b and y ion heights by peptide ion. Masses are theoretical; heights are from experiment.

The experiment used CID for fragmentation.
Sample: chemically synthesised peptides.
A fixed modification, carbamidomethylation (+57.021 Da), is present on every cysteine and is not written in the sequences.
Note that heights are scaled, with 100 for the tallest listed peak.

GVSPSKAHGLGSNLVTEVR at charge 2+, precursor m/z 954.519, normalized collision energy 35
274.187 4 y2
403.230 2 y3
504.278 8 y4
556.309 3 b6
596.807 1 b13²⁺
603.346 6 y5
627.346 14 b7
641.349 5 y12²⁺
676.868 3 y13²⁺
702.883 2 b15²⁺
716.430 6 y6
740.915 9 y14²⁺
753.407 1 b16²⁺
764.405 22 b8
784.431 5 y15²⁺
817.928 2 b17²⁺
821.426 5 b9
830.473 6 y7
832.958 100 y16²⁺
867.463 16 b18²⁺
876.474 51 y17²⁺
917.505 10 y8
926.008 2 y18²⁺
934.510 19 b10
974.527 40 y9
991.532 4 b11
1078.564 2 b12
1087.611 15 y10
1144.632 83 y11
1192.607 2 b13
1281.691 80 y12
1305.691 4 b14
1352.728 49 y13
1404.759 9 b15
1480.823 2 y14
1505.807 3 b16
1567.855 2 y15
1634.850 11 b17
1664.908 2 y16
1733.918 5 b18

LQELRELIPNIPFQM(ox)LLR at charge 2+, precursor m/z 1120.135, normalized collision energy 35
882.504 17 b7
935.043 83 y15²⁺
995.588 100 b8
1244.682 50 y10
1319.768 33 b11

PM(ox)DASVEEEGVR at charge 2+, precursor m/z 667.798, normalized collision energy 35
245.095 19 b2
274.187 2 y2
331.209 19 y3
360.122 30 b3
409.206 2 y7²⁺
431.159 28 b4
460.251 23 y4
518.192 7 b5
589.294 40 y5
617.260 7 b6
619.272 9 y11²⁺
718.337 65 y6
746.303 7 b7
817.405 49 y7
875.345 5 b8
904.437 98 y8
975.474 42 y9
1004.388 7 b9
1090.501 100 y10
1160.478 5 b11
1237.536 12 y11

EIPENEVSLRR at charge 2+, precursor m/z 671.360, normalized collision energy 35
315.706 3 y5²⁺
437.249 33 y7²⁺
444.304 1 y3
501.770 2 y8²⁺
531.336 2 y4
550.296 100 y9²⁺
606.838 72 y10²⁺
630.405 9 y5
712.315 1 b6
873.490 1 y7
1099.585 4 y9
1167.600 10 b10

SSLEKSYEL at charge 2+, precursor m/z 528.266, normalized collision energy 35
175.071 6 b2
261.145 6 y2
288.155 5 b3
384.692 6 y6²⁺
398.198 6 b7²⁺
417.198 17 b4
424.208 6 y3
441.234 58 y7²⁺
462.719 42 b8²⁺
484.750 14 y8²⁺
511.240 57 y4
545.293 6 b5
632.325 6 b6
639.335 23 y5
768.377 42 y6
795.388 28 b7
881.461 42 y7
924.431 100 b8

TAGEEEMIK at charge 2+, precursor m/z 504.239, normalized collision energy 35
173.092 15 b2
230.114 2 b3
260.197 2 y2
359.156 4 b4
391.237 2 y3
418.197 2 y7²⁺
453.715 5 y8²⁺
488.199 2 b5
520.280 3 y4
649.323 13 y5
748.282 2 b7
778.365 4 y6
835.387 100 y7
861.366 5 b8
906.424 4 y8

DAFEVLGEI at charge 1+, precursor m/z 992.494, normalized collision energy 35
463.182 3 b4
530.318 3 y5
562.251 15 b5
659.361 1 y6
675.335 28 b6
732.356 19 b7
806.429 3 y7
861.399 100 b8

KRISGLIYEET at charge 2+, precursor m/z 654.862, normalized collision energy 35
249.108 5 y2
285.203 1 b2
378.151 2 y3
384.758 1 b7²⁺
398.287 1 b3
466.290 4 b8²⁺
485.319 2 b4
530.811 25 b9²⁺
541.214 7 y4
542.341 3 b5
595.332 100 b10²⁺
768.509 48 b7
931.572 24 b8
1060.615 20 b9
1180.621 2 y10
1189.658 2 b10

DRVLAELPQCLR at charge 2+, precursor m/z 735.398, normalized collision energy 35
272.135 30 b2
288.203 5 y2
371.204 8 b3
448.234 8 y3
458.239 14 y7²⁺
484.288 8 b4
493.758 5 y8²⁺
511.785 5 b9²⁺
550.300 5 y9²⁺
555.325 19 b5
576.292 8 y4
591.800 14 b10²⁺
599.834 5 y10²⁺
648.342 5 b11²⁺
673.345 49 y5
677.885 14 y11²⁺
684.367 100 b6
786.429 86 y6
797.452 76 b7
894.504 5 b8
915.472 22 y7
986.509 27 y8
1022.563 22 b9
1099.593 19 y9
1182.594 11 b10
1198.661 78 y10
1295.678 27 b11

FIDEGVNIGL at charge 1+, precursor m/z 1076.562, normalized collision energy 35
376.187 2 b3
416.250 1 y4
515.319 2 y5
562.251 1 b5
572.340 2 y6
661.319 10 b6
701.383 3 y7
775.362 16 b7
816.410 5 y8
888.446 100 b8
945.468 14 b9

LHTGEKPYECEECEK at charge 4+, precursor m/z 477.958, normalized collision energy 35
147.113 2 y1
251.150 5 b2
269.635 2 b5²⁺
276.155 4 y2
283.118 5 y4²⁺
333.682 7 b6²⁺
347.639 4 y5²⁺
352.198 12 b3
382.208 2 b7²⁺
405.854 38 b10³⁺
427.655 21 y6²⁺
436.186 52 y3
448.868 66 b11³⁺
457.857 4 y10³⁺
463.740 12 b8²⁺
492.176 13 y7²⁺
519.878 9 y12³⁺
528.261 100 b9²⁺
538.262 12 b5
545.226 4 b13³⁺
553.561 4 y13³⁺
565.229 73 y4
588.240 6 b14³⁺
599.247 13 y14³⁺
608.277 79 b10²⁺
622.234 2 y9²⁺
666.357 1 b6
672.798 43 b11²⁺
694.271 24 y5
737.319 9 b12²⁺
763.410 1 b7
817.335 2 b13²⁺
854.302 2 y6